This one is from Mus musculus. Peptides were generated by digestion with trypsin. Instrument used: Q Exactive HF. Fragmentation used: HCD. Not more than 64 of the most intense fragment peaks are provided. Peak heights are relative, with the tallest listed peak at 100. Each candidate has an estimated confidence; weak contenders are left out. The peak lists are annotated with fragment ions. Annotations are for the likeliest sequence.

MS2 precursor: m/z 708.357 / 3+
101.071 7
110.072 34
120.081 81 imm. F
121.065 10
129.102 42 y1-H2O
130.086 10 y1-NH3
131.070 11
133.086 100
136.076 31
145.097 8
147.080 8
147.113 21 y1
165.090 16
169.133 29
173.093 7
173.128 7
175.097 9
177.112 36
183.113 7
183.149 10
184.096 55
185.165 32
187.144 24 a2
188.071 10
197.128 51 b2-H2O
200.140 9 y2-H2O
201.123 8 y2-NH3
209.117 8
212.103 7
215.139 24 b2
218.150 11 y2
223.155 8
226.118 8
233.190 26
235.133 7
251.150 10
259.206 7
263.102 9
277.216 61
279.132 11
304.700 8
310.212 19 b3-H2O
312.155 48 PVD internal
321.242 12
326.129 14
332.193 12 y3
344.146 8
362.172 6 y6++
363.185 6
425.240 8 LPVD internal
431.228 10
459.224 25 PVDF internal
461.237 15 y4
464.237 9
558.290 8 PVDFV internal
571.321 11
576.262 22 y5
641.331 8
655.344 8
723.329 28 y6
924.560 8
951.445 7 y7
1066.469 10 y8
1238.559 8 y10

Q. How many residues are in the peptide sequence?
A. Residues: 18.

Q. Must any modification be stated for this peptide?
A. Yes, this peptide carries succinylation on K12.

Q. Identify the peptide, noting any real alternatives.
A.
1. ITLPVDFVTADK[+100.0160]FDENAK	99%

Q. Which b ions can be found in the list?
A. b2.

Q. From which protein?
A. Phosphoglycerate kinase 1 (Pgk1, P09411), residues 280 to 297.

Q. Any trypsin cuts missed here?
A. Missed sites: 0.

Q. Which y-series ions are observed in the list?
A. y1, y2, y3, y4, y5, y6, y7, y8 and y10.